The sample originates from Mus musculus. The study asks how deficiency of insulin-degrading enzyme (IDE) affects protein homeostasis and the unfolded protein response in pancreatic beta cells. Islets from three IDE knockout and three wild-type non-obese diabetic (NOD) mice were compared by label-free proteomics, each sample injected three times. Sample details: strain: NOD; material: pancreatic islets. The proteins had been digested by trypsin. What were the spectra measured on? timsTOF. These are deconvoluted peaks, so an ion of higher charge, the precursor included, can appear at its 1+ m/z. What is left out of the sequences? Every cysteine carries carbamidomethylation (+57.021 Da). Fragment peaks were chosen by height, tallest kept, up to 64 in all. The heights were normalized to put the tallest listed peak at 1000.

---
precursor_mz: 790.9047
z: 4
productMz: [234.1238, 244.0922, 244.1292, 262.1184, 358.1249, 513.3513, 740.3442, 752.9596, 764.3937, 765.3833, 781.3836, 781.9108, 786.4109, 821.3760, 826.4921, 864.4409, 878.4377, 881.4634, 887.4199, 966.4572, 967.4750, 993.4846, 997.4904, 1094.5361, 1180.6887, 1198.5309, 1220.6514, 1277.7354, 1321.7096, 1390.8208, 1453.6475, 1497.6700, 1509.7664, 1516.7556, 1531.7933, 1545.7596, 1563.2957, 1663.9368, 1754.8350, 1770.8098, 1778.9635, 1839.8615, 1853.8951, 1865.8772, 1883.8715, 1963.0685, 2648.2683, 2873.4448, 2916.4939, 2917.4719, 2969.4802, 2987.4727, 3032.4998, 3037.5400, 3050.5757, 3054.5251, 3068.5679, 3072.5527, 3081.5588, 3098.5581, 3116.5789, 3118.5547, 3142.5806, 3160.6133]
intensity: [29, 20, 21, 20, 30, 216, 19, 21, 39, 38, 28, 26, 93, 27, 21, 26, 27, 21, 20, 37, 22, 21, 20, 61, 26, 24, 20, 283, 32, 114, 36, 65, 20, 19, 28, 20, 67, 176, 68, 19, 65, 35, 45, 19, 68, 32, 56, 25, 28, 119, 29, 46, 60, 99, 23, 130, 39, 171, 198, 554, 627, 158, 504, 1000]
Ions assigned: 513.35 is y4 | 826.49 is y7 | 1180.69 is y10 | 1277.74 is y11 | 1390.82 is y12 | 1663.94 is y14 | 1778.96 is y15 | 1963.07 is y17 | 2917.47 is y27 | 3032.50 is y28 | 1516.76 is y28++ | 244.13 is b2 | 1198.53 is b12 | 1497.67 is b15 | 1770.81 is b17 | 1883.87 is b18 | 2648.27 is b25 | 2873.44 is b27 | 881.46 is y15-NH3++ | 1220.65 is y21-NH3++ | 740.34 is b15-H2O++ | 1865.88 is b18-H2O | 2969.48 is b28-NH3 | 786.41 is precursor-H2O++++ | 3160.61 is precursor
Assignment: KDGSASGTTLLEALDCILPPTRPTDKPLR and a calcium ion in place of two protons (+37.947 Da), position not fixed by the fragments [tentative]